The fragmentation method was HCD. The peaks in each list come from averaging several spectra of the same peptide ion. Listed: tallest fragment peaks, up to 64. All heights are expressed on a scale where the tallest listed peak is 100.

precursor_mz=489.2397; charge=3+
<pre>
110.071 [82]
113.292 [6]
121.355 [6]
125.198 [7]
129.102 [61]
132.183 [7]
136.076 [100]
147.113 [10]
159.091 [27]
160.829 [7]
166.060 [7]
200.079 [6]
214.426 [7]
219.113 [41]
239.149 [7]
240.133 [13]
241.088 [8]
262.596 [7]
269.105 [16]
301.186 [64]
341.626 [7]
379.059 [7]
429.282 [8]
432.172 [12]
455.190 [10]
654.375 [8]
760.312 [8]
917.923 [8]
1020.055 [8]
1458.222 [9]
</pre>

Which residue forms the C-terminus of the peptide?
Residue: lysine (K).

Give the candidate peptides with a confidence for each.
YMHWYQQKPGK
Match confidence: 0.99
Other candidates: none

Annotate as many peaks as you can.
imm(H) = 110.071; y1-H2O = 129.102; imm(Y) = 136.076; y1 = 147.113; imm(W) = 159.091; internal-MH = 269.105; y3 = 301.186; y4 = 429.282; b3 = 432.172; b6 2+ = 455.190

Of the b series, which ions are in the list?
b3 and b6.

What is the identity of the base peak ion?
m/z 136.076 is labelled imm(Y), which refers to the immonium ion of tyrosine.

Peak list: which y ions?
y1, y3 and y4.

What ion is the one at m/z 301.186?
m/z 301.186 = y3; the last 3 residues (PGK), charge 1+.